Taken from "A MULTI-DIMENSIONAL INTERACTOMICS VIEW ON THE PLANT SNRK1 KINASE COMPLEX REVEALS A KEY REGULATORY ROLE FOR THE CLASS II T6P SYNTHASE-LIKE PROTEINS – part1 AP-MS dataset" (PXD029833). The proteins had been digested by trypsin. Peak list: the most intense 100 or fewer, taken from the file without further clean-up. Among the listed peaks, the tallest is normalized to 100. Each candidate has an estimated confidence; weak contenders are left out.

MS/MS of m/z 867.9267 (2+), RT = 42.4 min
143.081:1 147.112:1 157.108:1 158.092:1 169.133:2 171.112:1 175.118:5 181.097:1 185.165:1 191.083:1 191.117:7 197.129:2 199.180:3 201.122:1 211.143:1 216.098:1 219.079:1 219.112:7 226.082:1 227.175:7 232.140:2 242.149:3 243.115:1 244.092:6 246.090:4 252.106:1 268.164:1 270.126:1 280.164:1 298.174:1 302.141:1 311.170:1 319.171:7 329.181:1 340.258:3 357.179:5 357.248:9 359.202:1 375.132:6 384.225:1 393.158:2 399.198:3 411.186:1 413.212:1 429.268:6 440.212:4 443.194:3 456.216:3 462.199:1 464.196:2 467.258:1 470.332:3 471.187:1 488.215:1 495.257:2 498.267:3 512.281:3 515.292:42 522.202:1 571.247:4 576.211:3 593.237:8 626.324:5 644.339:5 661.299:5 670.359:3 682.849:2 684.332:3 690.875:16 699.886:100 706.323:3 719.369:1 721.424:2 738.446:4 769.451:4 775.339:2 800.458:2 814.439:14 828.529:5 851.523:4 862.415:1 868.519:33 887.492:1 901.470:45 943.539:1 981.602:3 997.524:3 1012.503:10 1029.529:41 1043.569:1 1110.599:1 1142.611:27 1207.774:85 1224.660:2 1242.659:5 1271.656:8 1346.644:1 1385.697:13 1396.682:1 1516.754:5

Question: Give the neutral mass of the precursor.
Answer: Taking the proton mass 1.00728 off the m/z and then multiplying by 2 gives 1733.839 Da.

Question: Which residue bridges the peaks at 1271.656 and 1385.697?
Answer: A residue mass of 114.043, that of asparagine (N), matches the observed gap of 114.041.

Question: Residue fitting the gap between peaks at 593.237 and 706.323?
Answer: With a residue mass of 113.084, leucine or isoleucine (L/I) matches the gap of 113.086.

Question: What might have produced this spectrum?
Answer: AFMNELQSIGEPVSGR (confidence 99%)

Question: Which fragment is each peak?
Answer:
157.108  y1-H2O
158.092  y1-NH3
169.133  int PV-CO
171.112  int IG
175.118  y1
191.117  a2
197.129  int PV
201.122  int SI
216.098  int QS
219.112  b2
226.082  int NE-H2O
232.140  y2
242.149  int LQ
244.092  int NE
246.090  int MN
302.141  y3-NH3
311.170  int LQS-H2O
319.171  y3
329.181  int LQS
357.179  int NEL
375.132  int MNE
393.158  int FMN
464.196  b4
488.215  int MNEL
498.267  y5-NH3
515.292  y5
522.202  int FMNE
576.211  b5-NH3
593.237  b5
626.324  y6-H2O
644.339  y6
684.332  y7-NH3
706.323  b6
814.439  y8
901.470  y9
1012.503  y10-NH3
1029.529  y10
1142.611  y11
1271.656  y12
1385.697  y13

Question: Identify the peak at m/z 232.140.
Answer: The peak at m/z 232.140 belongs to y2, i.e. the last 2 residues (GR), charge 1+.

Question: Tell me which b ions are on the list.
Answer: b2, b4, b5 and b6.